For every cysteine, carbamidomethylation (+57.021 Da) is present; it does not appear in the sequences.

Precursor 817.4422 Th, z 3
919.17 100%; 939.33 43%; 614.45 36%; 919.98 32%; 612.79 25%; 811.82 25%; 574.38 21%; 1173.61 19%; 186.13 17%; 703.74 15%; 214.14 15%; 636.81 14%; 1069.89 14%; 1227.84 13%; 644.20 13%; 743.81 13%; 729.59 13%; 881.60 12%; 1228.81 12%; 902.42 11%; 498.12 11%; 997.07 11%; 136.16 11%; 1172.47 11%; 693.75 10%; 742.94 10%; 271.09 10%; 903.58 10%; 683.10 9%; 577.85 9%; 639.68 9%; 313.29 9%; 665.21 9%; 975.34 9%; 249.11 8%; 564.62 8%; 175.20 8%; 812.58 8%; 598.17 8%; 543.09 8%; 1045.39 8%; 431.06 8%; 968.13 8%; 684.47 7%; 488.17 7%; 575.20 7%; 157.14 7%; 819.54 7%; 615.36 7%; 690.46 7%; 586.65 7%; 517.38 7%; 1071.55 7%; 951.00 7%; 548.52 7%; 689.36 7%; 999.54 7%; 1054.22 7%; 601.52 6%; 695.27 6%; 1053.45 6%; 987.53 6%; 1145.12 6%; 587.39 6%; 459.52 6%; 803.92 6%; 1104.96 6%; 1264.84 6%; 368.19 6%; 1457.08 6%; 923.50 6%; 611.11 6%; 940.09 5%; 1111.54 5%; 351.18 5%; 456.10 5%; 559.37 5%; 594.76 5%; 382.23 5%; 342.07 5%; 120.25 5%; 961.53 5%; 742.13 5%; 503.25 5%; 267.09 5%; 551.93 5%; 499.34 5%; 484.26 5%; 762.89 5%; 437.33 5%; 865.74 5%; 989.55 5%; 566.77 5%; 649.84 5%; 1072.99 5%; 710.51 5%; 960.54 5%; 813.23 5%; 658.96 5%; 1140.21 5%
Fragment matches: y1 +R 175.20 | y4 +NLT 503.25 | y5 +A 574.38 | y6 +D 689.36 | y12 1227.84 | y17²⁺ 919.17 | y19³⁺ +RD 703.74 | b10²⁺ 612.79 | b16²⁺ 881.60 | b17²⁺ +D 939.33 | b5 or y12²⁺ 614.45 | p-H2O³⁺ 811.82 | y5 iso1 575.20 | y12 iso1 1228.81
Putative IDs:
- LNDRDPQRIDAGLALIDANLTR	0.90
PTMs: none | Theoretical neutral mass: 2449.3037 Da | Error: +0.4 ppm | Share of listed intensity explained: 33% | Bond coverage: 7 of 21 | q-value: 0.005 | Neutral mass: 2449.305 Da

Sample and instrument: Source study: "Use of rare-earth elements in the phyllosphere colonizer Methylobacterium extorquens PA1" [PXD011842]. Sample origin: Methylorubrum extorquens PA1. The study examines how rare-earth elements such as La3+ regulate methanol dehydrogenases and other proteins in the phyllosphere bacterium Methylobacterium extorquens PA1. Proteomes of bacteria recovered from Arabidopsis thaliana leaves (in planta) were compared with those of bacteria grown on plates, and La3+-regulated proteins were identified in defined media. Conditions of this sample: strain: PA1; material: bacterial cells. The peptides result from digestion with trypsin. Mass spectrometer Orbitrap Fusion, fragmentation HCD. MS2 resolution: low (0.5 m/z tolerance).